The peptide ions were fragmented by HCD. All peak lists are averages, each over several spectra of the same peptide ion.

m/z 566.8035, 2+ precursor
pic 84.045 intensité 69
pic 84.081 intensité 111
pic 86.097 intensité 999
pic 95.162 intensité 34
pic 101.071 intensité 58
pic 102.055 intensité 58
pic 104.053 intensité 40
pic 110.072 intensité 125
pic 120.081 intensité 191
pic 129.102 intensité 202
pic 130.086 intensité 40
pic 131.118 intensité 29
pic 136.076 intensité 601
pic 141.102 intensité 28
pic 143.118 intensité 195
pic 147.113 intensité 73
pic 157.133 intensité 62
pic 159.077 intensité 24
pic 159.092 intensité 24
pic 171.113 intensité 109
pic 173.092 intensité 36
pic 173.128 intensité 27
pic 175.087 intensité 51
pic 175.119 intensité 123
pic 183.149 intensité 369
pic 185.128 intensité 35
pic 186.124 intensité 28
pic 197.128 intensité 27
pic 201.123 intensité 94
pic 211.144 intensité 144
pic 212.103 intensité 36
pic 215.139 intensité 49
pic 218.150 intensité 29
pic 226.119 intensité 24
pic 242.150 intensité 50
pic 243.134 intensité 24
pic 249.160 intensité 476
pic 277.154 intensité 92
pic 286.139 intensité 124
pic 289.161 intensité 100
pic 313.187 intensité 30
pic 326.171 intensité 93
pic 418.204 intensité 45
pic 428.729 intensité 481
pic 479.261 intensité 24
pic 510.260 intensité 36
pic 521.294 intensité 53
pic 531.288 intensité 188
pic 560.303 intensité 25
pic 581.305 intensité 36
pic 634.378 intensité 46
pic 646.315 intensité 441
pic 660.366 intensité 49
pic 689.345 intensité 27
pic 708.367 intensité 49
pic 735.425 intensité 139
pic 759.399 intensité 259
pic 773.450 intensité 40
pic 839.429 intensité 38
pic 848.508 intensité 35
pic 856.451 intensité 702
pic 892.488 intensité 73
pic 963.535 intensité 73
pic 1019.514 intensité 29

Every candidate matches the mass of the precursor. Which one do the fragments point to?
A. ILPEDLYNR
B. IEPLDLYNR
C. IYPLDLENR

C: IYPLDLENR. The b and y ions that match come to 4 for A, 5 for B and 11 for C.

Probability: 99%
Peak identities: 175.119: y1, 289.161: y2, 418.204: y3, 531.288: y4, 646.315: y5, 759.399: y6, 856.451: y7, 428.729: y7(2+), 1019.514: y8, 510.260: y8(2+), 277.154: b2, 839.429: y7-17, 249.160: a2, 183.149: PL-28 internal, 211.144: PL internal, 215.139: LE-28 internal, 243.134: LE internal, 326.171: PLD internal, 84.045: immonium E-18, 86.097: immonium L/I, 102.055: immonium E, 136.076: immonium Y